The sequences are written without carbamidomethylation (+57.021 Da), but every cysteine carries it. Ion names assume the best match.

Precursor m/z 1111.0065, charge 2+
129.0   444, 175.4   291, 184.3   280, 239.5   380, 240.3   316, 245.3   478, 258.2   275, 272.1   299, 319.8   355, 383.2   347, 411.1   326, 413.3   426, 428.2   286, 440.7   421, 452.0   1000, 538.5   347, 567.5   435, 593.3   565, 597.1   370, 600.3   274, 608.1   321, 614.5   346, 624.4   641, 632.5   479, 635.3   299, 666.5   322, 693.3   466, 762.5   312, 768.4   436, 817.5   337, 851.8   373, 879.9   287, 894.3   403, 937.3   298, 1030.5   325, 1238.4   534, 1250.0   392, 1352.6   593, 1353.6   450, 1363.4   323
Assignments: y1 (175.4) | b2 (258.2) | y3 (452.0) | y4 (567.5) | y10 (1238.4) | y11 (1352.6) | y11 M+1 (1353.6)
Best match: QESNPSILNNNTNNNDNYR
Match probability: 0.90
Mods: none
Precursor mass error: +8.7 ppm
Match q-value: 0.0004
Protein: Transcriptional activator/repressor GIS1 (GIS1, Q03833)
Organism: Saccharomyces cerevisiae

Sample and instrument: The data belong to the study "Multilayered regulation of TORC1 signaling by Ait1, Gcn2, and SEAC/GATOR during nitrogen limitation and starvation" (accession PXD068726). Sample species: Saccharomyces cerevisiae. enzyme=trypsin. Analysis was carried out on Orbitrap Fusion Lumos. Fragments were measured at unit resolution, so match them within 0.5 m/z.